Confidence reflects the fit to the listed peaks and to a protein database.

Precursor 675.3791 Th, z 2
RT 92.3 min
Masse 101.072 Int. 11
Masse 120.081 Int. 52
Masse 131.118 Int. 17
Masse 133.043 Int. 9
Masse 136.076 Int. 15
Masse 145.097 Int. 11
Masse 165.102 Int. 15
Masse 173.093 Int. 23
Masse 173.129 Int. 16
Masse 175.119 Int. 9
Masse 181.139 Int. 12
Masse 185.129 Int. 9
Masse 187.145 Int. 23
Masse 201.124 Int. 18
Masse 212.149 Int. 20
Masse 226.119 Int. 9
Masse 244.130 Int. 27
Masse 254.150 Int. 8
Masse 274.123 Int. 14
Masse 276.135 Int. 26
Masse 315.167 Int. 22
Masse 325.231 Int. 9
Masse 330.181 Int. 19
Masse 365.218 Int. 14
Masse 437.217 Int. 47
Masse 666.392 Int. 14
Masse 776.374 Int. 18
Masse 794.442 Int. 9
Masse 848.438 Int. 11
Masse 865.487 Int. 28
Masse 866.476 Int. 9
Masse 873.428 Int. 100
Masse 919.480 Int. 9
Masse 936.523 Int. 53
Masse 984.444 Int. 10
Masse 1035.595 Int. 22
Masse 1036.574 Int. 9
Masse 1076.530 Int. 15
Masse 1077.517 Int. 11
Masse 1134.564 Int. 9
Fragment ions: 101.072: immonium Q, 145.097: a2, 173.093: b2, 181.139: y1, 226.119: b3-18, 244.130: b3, 315.167: b4, 666.392: y6, 794.442: y7, 865.487: y8, 936.523: y9, 1035.595: y10, 1036.574: b12-18
Shortlist: {"TAAAVAAQSGILDR(+6)": 0.99}
Modifications: a heavy SILAC label on R14
Elemental formula: C50[13C]6H98N18O20
Share of listed intensity explained: 32%
Bond coverage: 8 of 13
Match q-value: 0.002
Protein match: Sulfide:quinone oxidoreductase, mitochondrial (SQOR, Q9Y6N5)
Protein's organism: Homo sapiens
Observed mass: 1348.744 Da

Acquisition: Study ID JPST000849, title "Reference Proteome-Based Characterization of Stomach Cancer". The specimen is from Homo sapiens. Proteins were digested with trypsin. Mass spectrometer Q Exactive, fragmentation HCD.